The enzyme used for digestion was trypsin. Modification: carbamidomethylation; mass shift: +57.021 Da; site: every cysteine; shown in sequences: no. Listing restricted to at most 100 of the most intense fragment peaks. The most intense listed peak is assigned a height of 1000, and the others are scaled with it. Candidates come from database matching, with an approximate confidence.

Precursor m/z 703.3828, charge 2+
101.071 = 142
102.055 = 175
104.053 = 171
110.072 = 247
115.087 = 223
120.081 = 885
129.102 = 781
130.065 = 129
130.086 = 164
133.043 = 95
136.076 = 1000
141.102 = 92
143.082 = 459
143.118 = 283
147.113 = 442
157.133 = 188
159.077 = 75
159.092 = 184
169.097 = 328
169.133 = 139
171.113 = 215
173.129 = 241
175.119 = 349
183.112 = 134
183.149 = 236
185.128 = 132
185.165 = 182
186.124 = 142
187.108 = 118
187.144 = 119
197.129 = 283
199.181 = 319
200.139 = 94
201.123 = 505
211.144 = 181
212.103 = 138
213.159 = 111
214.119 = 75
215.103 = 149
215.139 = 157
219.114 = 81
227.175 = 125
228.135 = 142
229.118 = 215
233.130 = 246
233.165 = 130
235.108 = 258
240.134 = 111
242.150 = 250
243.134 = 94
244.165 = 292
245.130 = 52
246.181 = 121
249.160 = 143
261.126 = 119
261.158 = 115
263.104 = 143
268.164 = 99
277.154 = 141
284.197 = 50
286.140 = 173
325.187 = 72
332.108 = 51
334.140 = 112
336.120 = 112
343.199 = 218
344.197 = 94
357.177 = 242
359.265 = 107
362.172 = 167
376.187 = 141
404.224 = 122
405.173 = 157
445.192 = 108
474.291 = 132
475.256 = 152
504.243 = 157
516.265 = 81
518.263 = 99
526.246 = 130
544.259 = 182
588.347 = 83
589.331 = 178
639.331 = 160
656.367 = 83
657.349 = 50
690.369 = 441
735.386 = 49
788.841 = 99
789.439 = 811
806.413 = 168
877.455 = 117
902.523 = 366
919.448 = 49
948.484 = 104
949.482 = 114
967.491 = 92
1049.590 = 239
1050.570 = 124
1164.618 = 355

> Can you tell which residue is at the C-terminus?
Lysine, written K.

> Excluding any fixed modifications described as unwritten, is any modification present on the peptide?
The answer is no.

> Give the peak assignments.
147.11 y1 +K
246.18 y2 +V
359.27 y3 +L
474.29 y4 +D
690.37 y6 +SE
789.44 y7 +V
902.52 y8 +I
1049.59 y9 +F
1164.62 y10 +D
143.08 b2 +AA
242.15 b3 +V
357.18 b4 +D
504.24 b5 +F
129.10 y1-H2O
130.09 y1-NH3
115.09 a2
286.14 int(AVD)
332.11 int(SED)
362.17 int(VDF)
376.19 int(DFI)
445.19 int(SEDL)
475.26 int(VDFI)
102.06 imm. E
120.08 imm. F

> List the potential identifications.
AAVDFIVSEDLVK
Confidence: 99%
Alternatives: n/a

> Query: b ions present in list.
b2, b3, b4 and b5.